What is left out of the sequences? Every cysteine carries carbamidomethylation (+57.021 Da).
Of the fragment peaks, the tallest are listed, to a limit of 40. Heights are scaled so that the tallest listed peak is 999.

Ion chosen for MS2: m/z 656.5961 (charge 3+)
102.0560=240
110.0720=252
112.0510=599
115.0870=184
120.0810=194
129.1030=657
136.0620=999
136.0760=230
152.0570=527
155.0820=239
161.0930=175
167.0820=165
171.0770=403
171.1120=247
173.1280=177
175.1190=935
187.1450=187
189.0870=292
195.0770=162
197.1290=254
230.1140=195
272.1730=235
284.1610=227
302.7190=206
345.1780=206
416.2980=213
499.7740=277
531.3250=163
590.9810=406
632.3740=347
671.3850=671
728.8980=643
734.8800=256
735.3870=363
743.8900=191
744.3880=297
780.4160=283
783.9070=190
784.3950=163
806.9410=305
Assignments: {"y(1)": 175.1190, "y(3)": 416.2980, "y(4)": 531.3250, "y(5)": 632.3740, "Imm-E": 102.0560}
Plausible peptides:
1. T[Phospho]PMDS[Phospho]DTEADLTDIKR, 0.60
2. T[Phospho]PMDSDT[Phospho]EADLTDIKR, 0.25
3. TPMDS[Phospho]DT[Phospho]EADLTDIKR, 0.05
Same sequence; the site is what is uncertain.
Protein: Universal stress protein family domain-containing protein (NCU04807, V5IKM4)
Taxon: Neurospora crassa
Observed mass: 1966.766 Da

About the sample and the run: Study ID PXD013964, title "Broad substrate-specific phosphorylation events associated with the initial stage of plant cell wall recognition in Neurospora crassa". The sample originates from Neurospora crassa. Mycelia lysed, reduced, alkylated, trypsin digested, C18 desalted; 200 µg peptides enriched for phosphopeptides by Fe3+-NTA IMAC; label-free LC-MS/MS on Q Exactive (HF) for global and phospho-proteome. Sample conditions: strain: FGSC 2489; genotype: wild type; medium: Vogel's salts, pre-grown on 2% sucrose; treatment: D-galacturonic acid + L-rhamnose; dose: 1 mM each; time: 2 minute; extract: IMAC phosphopeptide enrichment. The protein sample was treated with trypsin for digestion.